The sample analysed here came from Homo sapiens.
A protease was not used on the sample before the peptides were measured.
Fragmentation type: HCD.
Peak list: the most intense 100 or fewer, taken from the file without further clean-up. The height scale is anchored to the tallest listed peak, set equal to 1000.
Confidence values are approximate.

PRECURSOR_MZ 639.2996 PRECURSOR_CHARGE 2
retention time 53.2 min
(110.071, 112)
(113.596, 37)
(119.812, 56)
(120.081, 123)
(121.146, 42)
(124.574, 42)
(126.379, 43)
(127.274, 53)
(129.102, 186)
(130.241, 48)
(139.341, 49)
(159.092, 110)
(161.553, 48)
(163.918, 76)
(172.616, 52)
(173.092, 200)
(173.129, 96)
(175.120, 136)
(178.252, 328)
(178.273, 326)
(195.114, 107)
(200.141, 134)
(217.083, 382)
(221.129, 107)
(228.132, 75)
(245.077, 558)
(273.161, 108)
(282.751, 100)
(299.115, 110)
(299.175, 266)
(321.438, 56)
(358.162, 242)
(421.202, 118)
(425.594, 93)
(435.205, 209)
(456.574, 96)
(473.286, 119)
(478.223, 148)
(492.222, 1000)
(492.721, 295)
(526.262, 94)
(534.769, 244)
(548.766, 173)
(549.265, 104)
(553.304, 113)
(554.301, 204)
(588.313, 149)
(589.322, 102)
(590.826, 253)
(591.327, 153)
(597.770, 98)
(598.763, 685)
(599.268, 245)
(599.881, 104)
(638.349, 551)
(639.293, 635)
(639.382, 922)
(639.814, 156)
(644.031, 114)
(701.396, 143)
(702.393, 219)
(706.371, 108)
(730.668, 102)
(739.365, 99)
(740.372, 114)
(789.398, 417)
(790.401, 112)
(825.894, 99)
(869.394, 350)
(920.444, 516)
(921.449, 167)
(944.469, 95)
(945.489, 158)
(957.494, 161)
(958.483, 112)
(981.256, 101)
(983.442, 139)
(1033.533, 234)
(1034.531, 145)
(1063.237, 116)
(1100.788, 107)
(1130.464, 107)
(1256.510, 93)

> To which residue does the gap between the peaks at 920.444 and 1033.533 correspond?
Peak-to-peak difference 113.089; matches leucine or isoleucine (L/I), residue mass 113.084.

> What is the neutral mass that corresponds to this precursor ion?
Applying (m/z − 1.00728) × 2 yields 1276.585 Da.

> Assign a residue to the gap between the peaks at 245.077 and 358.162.
The match is leucine or isoleucine (L/I): gap 113.085, residue mass 113.084.

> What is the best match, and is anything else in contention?
DELMSRHNIY (very strong)

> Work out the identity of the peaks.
{"492.22": "b8²⁺", "245.08": "b2", "920.44": "y7", "789.40": "y6", "217.08": "a2", "869.39": "b7", "492.72": "b8²⁺+i", "358.16": "b3", "1033.53": "y8", "435.21": "b7²⁺", "548.77": "b9²⁺", "921.45": "y7+i", "1034.53": "y8+i", "983.44": "b8", "790.40": "y6+i", "110.07": "imm H", "549.27": "b9²⁺+i"}

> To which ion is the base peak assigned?
Identity of m/z 492.222: b8²⁺ - the first 8 residues (DELMSRHN), charge 2+.

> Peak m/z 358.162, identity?
Identity of m/z 358.162: b3 - the first 3 residues (DEL), charge 1+.

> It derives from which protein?
5-aminolevulinate synthase, non-specific, mitochondrial (ALAS1, P13196), residues 545 to 554.

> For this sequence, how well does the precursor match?
We calculate m/z 639.3008, so the error is -1.9 ppm.